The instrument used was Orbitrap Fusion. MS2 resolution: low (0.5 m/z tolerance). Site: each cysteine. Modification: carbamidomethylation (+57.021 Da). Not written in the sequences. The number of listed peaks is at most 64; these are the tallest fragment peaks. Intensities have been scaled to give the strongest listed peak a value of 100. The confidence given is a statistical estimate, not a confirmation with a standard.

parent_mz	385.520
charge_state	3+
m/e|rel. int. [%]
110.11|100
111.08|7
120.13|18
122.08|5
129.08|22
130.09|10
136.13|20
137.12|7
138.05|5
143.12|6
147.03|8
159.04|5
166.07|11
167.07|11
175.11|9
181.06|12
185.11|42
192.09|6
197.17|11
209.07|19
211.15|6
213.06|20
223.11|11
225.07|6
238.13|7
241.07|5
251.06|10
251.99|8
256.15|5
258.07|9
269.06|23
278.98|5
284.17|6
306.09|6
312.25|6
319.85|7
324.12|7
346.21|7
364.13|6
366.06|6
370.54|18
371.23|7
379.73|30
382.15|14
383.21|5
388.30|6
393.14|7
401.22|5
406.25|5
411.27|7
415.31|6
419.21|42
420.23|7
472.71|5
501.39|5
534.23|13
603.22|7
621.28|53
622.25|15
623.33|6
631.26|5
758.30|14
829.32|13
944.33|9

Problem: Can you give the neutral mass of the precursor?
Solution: The m/z less the proton mass (1.00728), all multiplied by 3, is 1153.538 Da.

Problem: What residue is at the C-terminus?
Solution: The residue is arginine (R).

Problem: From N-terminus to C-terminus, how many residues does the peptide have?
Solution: 10 residues.

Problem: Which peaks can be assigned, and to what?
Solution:
  185.11 y1 +R[+10.0083]
  256.15 y2 +A
  129.08 y2²⁺
  419.21 y3 +Y
  758.30 y6 +HSD
  829.32 y7 +A
  415.31 y7²⁺
  944.33 y8 +D
  472.71 y8²⁺
  211.15 b2 +LP
  167.07 y1-H2O
  238.13 y2-H2O
  401.22 y3-H2O
  534.23 y4 or b5
  621.28 y5 or b6
  110.11 H immonium
  136.13 Y immonium
  420.23 y3 M+1

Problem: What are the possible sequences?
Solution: LPDAHSDYAR[+10.0083] (prob. 99%)

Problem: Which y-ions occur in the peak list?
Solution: y1, y2, y3, y6, y7 and y8.